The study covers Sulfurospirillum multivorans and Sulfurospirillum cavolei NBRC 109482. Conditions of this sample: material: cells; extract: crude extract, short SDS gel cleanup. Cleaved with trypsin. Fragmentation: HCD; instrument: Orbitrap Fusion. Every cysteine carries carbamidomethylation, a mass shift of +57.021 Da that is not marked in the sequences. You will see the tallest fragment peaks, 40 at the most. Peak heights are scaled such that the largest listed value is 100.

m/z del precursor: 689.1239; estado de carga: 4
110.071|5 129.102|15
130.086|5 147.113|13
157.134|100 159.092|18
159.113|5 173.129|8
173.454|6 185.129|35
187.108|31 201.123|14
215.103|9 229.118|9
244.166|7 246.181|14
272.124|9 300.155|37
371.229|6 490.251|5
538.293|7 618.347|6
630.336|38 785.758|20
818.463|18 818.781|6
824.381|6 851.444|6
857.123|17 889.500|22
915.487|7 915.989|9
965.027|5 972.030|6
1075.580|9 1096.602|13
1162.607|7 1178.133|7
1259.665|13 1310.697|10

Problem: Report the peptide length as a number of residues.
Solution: It has 26 residues.

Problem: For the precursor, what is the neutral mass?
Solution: Subtract 1.00728 from the m/z and multiply the result by 4: 2752.466 Da.

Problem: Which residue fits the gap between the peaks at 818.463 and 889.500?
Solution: Observed difference: 71.037. Matching residue: alanine (A). Residue mass: 71.037.

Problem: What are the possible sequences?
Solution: AIDVGANGLIKVEVDPSWASLKDEVK (prob. 99%)

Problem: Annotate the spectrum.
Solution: y1 (147.113) | y2 (246.181) | y4 (490.251) | y5 (618.347) | y7 (818.463) | y8 (889.500) | y9 (1075.580) | y9^2 (538.293) | y10 (1162.607) | y11 (1259.665) | y11^2 (630.336) | y15^2 (851.444) | y16^2 (915.487) | y17^2 (972.030) | y22^2 (1178.133) | y22^3 (785.758) | y23^3 (818.781) | y24^3 (857.123) | b2 (185.129) | b3 (300.155) | y1-18 (129.102) | y1-17 (130.086) | a2 (157.134) | int. SL-28 (173.129) | int. DV-28 (187.108) | int. SL (201.123) | int. DV (215.103) | int. ID (229.118) | int. DVG (272.124) | imm. W (159.092) | y16^2 M+1 (915.989)

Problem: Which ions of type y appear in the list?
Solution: y1, y2, y4, y5, y7, y8, y9, y10, y11, y15, y16, y17, y22, y23 and y24.